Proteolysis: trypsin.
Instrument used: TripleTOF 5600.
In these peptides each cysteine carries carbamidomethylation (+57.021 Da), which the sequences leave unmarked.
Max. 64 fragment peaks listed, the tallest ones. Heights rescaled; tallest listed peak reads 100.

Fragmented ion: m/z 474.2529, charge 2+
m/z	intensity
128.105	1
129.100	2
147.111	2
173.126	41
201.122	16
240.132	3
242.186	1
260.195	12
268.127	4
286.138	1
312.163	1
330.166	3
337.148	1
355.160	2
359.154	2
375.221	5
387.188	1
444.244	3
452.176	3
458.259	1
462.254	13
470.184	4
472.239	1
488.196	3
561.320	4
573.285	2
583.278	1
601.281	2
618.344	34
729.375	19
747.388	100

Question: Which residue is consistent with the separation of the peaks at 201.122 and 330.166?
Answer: Delta = 129.044; match: glutamate (E) (residue mass 129.043).

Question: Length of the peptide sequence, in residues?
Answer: A total of 9 residues.

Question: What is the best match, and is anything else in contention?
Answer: {"SIEGVSDLK": "very strong"}

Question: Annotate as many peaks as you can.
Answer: [(747.388, "y7"), (173.126, "a2"), (618.344, "y6"), (729.375, "y7-H2O"), (201.122, "b2"), (462.254, "y4"), (260.195, "y2"), (375.221, "y3"), (561.320, "y5"), (268.127, "int(EGV-H2O)"), (330.166, "b3"), (444.244, "y4-H2O"), (359.154, "int(GVSD)"), (573.285, "b6"), (147.111, "y1"), (129.100, "y1-H2O"), (242.186, "y2-H2O"), (387.188, "b4"), (286.138, "int(EGV)")]

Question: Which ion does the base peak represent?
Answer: What appears at m/z 747.388 is y7, namely the last 7 residues (EGVSDLK), charge 1+.

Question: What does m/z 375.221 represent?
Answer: m/z 375.221 is assigned as y3, that is, the last 3 residues (DLK), charge 1+.

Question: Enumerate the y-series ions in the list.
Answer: y1, y2, y3, y4, y5, y6 and y7.